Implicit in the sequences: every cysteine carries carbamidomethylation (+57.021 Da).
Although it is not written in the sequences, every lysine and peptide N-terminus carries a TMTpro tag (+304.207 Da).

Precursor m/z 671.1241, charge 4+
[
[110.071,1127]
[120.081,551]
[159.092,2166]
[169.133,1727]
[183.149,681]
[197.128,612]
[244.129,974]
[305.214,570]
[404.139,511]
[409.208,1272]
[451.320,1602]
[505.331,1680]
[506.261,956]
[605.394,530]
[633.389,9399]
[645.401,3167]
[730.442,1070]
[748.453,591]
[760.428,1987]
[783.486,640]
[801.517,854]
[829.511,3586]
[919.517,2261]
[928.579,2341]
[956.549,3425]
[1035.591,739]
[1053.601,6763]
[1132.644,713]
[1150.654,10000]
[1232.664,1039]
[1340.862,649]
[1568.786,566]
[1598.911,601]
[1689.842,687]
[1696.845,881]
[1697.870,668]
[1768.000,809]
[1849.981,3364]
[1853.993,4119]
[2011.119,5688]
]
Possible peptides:
1) SLQPVVSCGWLPPPVN[Deamidated]GHK | 99%
Modifications: deamidation on N16 | Calculated monoisotopic mass: 2680.4656 Da | Precursor error: +0.6 ppm | Matched intensity: 69% | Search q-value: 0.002 | Stretches of unproven order: S1-L2, S7-G9, W10-L11, P14-V15, G17-H18
Ions assigned: 110.071 -> imm. H | 159.092 -> imm. W | 169.133 -> PV-CO internal | 197.128 -> PV internal | 305.214 -> tag ion | 404.139 -> CGW internal | 409.208 -> PPVN[Deamidated] internal | 451.320 -> y1 | 505.331 -> b2 | 506.261 -> PPPVN[Deamidated] internal | 605.394 -> a3 | 633.389 -> b3 | 645.401 -> y3 | 730.442 -> b4 | 760.428 -> y4 | 801.517 -> a5 | 829.511 -> b5 | 928.579 -> b6 | 956.549 -> y6 | 1053.601 -> y7 | 1150.654 -> y8 | 1232.664 -> b9

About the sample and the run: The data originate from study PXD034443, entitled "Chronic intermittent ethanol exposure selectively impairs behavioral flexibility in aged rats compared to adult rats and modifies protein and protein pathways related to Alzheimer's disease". The material is from Rattus norvegicus. Protease: trypsin. The peptides were measured on Q Exactive HF.